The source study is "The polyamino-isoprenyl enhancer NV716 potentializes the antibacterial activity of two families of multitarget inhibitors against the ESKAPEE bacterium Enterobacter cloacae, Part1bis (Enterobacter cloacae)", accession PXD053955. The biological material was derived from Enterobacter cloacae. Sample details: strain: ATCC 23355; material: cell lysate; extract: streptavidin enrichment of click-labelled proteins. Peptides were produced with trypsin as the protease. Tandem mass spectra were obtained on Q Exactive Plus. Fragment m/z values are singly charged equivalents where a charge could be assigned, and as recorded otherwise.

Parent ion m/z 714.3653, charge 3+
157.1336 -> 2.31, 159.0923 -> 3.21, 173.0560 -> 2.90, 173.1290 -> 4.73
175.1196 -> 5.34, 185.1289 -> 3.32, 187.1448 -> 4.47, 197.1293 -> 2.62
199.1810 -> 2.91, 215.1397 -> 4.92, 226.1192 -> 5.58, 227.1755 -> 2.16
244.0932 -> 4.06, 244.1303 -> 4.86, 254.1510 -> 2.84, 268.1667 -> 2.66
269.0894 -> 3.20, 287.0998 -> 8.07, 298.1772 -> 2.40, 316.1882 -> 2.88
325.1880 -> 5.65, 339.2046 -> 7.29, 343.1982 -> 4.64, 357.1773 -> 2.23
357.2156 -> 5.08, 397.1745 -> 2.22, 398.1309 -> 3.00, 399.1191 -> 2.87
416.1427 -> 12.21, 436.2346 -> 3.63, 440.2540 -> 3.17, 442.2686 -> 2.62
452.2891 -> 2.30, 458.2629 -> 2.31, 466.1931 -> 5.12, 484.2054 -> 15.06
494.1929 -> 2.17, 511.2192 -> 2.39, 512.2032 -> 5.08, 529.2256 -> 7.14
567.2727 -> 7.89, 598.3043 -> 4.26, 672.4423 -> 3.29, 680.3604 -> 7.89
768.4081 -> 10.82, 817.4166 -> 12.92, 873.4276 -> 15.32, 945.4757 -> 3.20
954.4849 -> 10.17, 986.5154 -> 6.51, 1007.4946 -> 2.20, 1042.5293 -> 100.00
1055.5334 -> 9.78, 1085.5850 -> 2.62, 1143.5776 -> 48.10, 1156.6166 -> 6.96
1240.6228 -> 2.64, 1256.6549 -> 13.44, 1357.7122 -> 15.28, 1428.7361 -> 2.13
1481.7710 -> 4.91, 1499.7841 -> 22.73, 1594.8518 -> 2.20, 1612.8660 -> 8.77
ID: DGNELIAATITPQHLMFNR
Reliability: secure, 99%
Modifications: none
Calculated mass: 2140.0735 Da
Share of listed intensity explained: 72%
Bond coverage: 16 of 18
Residues the ladder does not order: D1-G2, F17-N18
Ion assignments:
157.1336 -> 2.31 <internal IA-CO>, 159.0923 -> 3.21 <?>, 173.0560 -> 2.90 <b2>, 173.1290 -> 4.73 <?>
175.1196 -> 5.34 <y1>, 185.1289 -> 3.32 <internal IA>, 187.1448 -> 4.47 <internal TI-CO>, 197.1293 -> 2.62 <internal TI-H2O>
199.1810 -> 2.91 <internal LI-CO>, 215.1397 -> 4.92 <internal TI>, 226.1192 -> 5.58 <internal PQ>, 227.1755 -> 2.16 <internal LI>
244.0932 -> 4.06 <internal NE>, 244.1303 -> 4.86 <internal AAT>, 254.1510 -> 2.84 <?>, 268.1667 -> 2.66 <?>
269.0894 -> 3.20 <b3-H2O>, 287.0998 -> 8.07 <b3>, 298.1772 -> 2.40 <internal TIT-H2O>, 316.1882 -> 2.88 <internal TIT>
325.1880 -> 5.65 <?>, 339.2046 -> 7.29 <?>, 343.1982 -> 4.64 <?>, 357.1773 -> 2.23 <internal NEL>
357.2156 -> 5.08 <internal IAAT>, 397.1745 -> 2.22 <?>, 398.1309 -> 3.00 <b4-H2O>, 399.1191 -> 2.87 <b4-NH3>
416.1427 -> 12.21 <b4>, 436.2346 -> 3.63 <y3>, 440.2540 -> 3.17 <internal ITPQ>, 442.2686 -> 2.62 <?>
452.2891 -> 2.30 <?>, 458.2629 -> 2.31 <?>, 466.1931 -> 5.12 <?>, 484.2054 -> 15.06 <?>
494.1929 -> 2.17 <?>, 511.2192 -> 2.39 <b5-H2O>, 512.2032 -> 5.08 <b5-NH3>, 529.2256 -> 7.14 <b5>
567.2727 -> 7.89 <y4>, 598.3043 -> 4.26 <?>, 672.4423 -> 3.29 <?>, 680.3604 -> 7.89 <y5>
768.4081 -> 10.82 <?>, 817.4166 -> 12.92 <y6>, 873.4276 -> 15.32 <?>, 945.4757 -> 3.20 <y7>
954.4849 -> 10.17 <?>, 986.5154 -> 6.51 <?>, 1007.4946 -> 2.20 <?>, 1042.5293 -> 100.00 <y8>
1055.5334 -> 9.78 <?>, 1085.5850 -> 2.62 <?>, 1143.5776 -> 48.10 <y9>, 1156.6166 -> 6.96 <?>
1240.6228 -> 2.64 <?>, 1256.6549 -> 13.44 <y10>, 1357.7122 -> 15.28 <y11>, 1428.7361 -> 2.13 <y12>
1481.7710 -> 4.91 <y13-H2O>, 1499.7841 -> 22.73 <y13>, 1594.8518 -> 2.20 <y14-H2O>, 1612.8660 -> 8.77 <y14>